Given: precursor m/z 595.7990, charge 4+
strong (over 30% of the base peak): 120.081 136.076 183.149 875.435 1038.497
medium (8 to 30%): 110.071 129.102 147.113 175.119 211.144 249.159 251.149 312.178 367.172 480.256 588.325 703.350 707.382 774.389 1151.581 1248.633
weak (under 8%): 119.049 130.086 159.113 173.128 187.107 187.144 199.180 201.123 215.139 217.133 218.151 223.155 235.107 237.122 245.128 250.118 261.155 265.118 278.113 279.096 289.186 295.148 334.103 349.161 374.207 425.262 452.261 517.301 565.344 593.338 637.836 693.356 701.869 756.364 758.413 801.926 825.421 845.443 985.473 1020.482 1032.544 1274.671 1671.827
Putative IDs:
* TQHIINYDFPLYTADYIHR 99%
Mods: none | Molecular formula: C111H158N28O31 | Mass error: +0.9 ppm | Backbone bonds with an ion: 15 of 18 | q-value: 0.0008 | Neutral mass: 2379.167 Da
Explained peaks:
- imm H, 110.071
- imm F, 120.081
- imm Y, 136.076
- y1, 175.119
- internal PL-CO, 183.149
- internal PL, 211.144
- internal FP-CO, 217.133
- internal HI-CO, 223.155
- internal YT-CO, 237.122
- internal FP, 245.128
- internal NY-CO, 250.118
- internal HI, 251.149
- internal YT, 265.118
- internal NY, 278.113
- internal YD, 279.096
- y2-NH3, 295.148
- y2, 312.178
- b3-H2O, 349.161
- b3, 367.172
- internal PLY, 374.207
- y3, 425.262
- a4, 452.261
- b4, 480.256
- a5, 565.344
- y4, 588.325
- b5, 593.338
- y5, 703.350
- b6, 707.382
- y6, 774.389
- y7, 875.435
- b8, 985.473
- y8-H2O, 1020.482
- y8, 1038.497
- y9, 1151.581
- y10, 1248.633

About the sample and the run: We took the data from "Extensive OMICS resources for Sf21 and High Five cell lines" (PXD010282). Organisms in this study: Spodoptera frugiperda and Trichoplusia ni. Sample conditions: strain: Sf21; material: cells; extract: tryptic peptides, high pH reversed-phase prefractionated; method: MaxQuant Andromeda peak list, HCD FTMS. Cleaved with trypsin. Fragments with a clear isotope pattern were recalculated as singly charged ions.